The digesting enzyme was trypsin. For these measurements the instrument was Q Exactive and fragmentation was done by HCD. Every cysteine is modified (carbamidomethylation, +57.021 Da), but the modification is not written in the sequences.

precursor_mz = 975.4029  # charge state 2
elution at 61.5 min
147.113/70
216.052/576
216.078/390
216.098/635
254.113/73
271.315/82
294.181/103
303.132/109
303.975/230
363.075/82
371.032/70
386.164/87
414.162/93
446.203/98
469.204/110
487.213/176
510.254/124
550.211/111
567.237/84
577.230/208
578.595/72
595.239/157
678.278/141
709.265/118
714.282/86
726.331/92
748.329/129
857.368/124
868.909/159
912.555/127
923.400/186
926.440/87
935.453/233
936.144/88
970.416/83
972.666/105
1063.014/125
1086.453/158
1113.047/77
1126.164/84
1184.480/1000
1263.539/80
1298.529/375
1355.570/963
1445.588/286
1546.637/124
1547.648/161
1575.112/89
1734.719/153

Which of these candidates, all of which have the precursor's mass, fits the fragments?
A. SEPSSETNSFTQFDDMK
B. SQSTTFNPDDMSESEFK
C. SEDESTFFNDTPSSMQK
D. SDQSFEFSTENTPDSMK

(B)
Looking at matched b and y ions, we get 1 for A, 12 for B, 1 for C and 1 for D.

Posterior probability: 0.99
Peak labels: 147.113 y1, 294.181 y2, 510.254 y4, 726.331 y6, 857.368 y7, 1184.480 y10, 1298.529 y11, 1445.588 y12, 1546.637 y13, 1734.719 y15, 216.098 b2, 303.132 b3, 386.164 b4-H2O, 487.213 b5-H2O, 748.329 b7-H2O, 1547.648 y13 13C